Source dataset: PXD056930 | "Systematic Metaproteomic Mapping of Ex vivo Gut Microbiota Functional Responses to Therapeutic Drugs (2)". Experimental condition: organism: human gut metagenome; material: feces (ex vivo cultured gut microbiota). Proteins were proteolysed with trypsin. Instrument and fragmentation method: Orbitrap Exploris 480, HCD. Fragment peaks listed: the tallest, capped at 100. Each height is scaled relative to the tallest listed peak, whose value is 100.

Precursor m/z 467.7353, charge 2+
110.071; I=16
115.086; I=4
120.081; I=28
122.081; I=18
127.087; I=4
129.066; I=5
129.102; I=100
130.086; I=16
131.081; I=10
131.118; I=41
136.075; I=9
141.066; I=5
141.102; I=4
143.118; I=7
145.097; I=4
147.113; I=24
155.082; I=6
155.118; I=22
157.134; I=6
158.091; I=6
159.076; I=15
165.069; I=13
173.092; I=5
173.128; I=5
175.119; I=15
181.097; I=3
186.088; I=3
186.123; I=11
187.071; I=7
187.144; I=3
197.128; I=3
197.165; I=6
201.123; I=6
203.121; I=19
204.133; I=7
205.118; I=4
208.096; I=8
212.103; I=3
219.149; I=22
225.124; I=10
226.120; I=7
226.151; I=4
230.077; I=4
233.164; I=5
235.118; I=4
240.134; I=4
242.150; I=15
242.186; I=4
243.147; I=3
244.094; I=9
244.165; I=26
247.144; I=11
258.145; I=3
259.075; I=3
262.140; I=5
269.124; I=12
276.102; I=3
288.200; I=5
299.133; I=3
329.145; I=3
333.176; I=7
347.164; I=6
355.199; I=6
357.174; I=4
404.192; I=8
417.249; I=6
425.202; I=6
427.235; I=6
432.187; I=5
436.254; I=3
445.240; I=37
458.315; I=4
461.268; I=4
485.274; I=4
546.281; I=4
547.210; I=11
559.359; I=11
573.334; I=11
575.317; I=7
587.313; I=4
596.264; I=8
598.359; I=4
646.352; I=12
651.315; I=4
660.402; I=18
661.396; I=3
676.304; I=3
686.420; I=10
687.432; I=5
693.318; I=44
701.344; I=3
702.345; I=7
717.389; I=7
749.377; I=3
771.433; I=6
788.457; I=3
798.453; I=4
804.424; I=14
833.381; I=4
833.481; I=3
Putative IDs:
* LQPGNYDK, 98%
Formula: C41H63N11O14
Calculated monoisotopic mass: 933.4556 Da
Matched intensity: 25%
Backbone bonds with an ion: 5 of 7
Precursor neutral mass: 933.456 Da
Residues the ladder does not order: L1-Q2, G4-N5
Assigned peaks: {"y1+": 147.113, "y2+": 262.140, "y3+": 425.202, "y5+": 596.264, "y6+": 693.318, "y6++": 347.164, "b2+": 242.150, "y1-H2O+": 129.102, "y1-NH3+": 130.086, "b2-NH3+": 225.124, "immonium Y": 136.075}
Probable second peptide in the scan: KIADGLSAANKGEK, 3+, precursor 467.93. Ions: b2+ 242.186, y3+ 333.176, y4+ 461.268, b5+ 485.274, y5+ 575.317, b6+ 598.359, y6+ 646.352, y7+ 717.389, y8+ 804.424